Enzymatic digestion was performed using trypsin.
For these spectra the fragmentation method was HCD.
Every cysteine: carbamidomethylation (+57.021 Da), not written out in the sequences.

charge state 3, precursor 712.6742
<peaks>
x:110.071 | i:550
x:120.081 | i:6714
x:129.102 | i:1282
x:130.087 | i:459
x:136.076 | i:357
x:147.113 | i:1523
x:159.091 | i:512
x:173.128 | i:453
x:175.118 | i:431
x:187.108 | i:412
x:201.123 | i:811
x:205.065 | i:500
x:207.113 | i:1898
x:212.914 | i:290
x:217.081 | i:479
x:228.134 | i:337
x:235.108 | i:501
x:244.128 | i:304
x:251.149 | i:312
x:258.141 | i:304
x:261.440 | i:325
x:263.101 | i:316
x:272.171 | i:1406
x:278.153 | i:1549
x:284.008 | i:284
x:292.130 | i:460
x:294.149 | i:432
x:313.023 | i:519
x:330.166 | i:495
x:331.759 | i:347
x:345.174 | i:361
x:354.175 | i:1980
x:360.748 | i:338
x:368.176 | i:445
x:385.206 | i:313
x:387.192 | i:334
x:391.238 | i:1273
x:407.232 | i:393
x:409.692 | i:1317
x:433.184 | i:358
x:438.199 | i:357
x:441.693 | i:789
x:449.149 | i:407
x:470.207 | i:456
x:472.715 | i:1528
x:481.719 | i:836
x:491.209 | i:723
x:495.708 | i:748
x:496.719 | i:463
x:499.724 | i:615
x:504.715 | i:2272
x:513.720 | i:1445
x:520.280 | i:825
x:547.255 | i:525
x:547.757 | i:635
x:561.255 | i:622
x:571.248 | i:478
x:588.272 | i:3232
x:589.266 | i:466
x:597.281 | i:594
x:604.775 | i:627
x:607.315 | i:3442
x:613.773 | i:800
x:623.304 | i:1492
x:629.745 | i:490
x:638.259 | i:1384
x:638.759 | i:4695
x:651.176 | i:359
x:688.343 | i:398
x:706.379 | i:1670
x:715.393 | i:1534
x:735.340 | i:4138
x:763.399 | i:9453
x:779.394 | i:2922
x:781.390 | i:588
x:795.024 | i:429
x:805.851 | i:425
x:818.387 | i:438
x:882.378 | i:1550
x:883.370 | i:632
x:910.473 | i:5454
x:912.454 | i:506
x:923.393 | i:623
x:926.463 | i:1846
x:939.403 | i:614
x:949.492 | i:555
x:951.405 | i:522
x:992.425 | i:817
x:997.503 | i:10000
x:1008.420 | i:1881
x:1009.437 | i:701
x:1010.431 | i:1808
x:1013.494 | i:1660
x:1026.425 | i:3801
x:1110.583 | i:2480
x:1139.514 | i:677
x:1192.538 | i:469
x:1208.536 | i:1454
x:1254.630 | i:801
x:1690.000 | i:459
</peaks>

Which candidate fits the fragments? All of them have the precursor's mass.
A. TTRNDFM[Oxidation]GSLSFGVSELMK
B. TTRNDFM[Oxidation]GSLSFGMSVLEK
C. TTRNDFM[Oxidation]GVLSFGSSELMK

Choice A, TTRNDFM[Oxidation]GSLSFGVSELMK. Matched b and y ion counts: 22 for A, 18 for B and 13 for C.

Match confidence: confident, 99%
Fragment assignments: immonium F (120.081), y1-H2O (129.102), y1-NH3 (130.087), y1 (147.113), internal SL-CO (173.128), internal VS (187.108), internal SL (201.123), internal M[Oxidation]G (205.065), internal SF-CO (207.113), internal SE (217.081), internal SF (235.108), internal GVS (244.128), internal DF (263.101), y2 (278.153), internal SFG (292.130), internal SEL (330.166), y6-NH3(2+) (345.174), b6(2+) (368.176), y3 (391.238), b7-NH3(2+) (433.184), b7(2+) (441.693), b8(2+) (470.207), b9-H2O(2+) (504.715), b9(2+) (513.720), y4 (520.280), b10-H2O(2+) (561.255), b5-NH3 (571.248), b5 (588.272), b11-H2O(2+) (604.775), y5 (607.315), b11(2+) (613.773), y6 (706.379), b6 (735.340), y7 (763.399), b7 (882.378), y8 (910.473), b8 (939.403), y9 (997.503), b9-H2O (1008.420), b9 (1026.425), y10 (1110.583), b10 (1139.514), b11-H2O (1208.536), y12 (1254.630)